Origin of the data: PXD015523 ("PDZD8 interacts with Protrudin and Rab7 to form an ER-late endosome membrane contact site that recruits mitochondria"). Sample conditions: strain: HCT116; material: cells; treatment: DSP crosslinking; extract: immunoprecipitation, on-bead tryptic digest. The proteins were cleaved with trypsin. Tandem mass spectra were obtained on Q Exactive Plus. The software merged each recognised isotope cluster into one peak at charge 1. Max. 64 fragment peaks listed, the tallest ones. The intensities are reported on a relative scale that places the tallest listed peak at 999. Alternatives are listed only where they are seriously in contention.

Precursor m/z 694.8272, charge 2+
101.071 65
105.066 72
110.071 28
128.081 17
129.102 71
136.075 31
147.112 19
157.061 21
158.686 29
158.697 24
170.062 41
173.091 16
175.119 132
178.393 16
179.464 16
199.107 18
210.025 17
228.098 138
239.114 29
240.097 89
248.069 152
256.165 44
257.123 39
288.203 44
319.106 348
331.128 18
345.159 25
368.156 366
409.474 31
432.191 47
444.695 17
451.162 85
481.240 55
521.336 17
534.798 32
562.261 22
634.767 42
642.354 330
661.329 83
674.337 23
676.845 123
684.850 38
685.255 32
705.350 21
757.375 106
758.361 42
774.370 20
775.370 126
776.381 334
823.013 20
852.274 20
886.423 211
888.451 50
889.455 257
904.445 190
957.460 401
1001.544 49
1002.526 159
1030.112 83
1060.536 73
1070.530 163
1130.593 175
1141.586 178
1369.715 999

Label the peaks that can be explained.
175.119	y1
288.203	y2
642.354	y5
757.375	y6
886.423	y7
957.460	y8
1070.530	y9
1141.586	y10
248.069	b2
319.106	b3
432.191	b4
256.165	internal ALA
345.159	internal C(cam)AL
101.071	imm Q

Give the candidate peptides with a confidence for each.
1. SC(cam)ALAEDPQELR (99%)

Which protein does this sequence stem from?
Cell division cycle and apoptosis regulator protein 1 (CCAR1, Q8IX12), residues 464 to 475.

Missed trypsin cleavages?
Zero.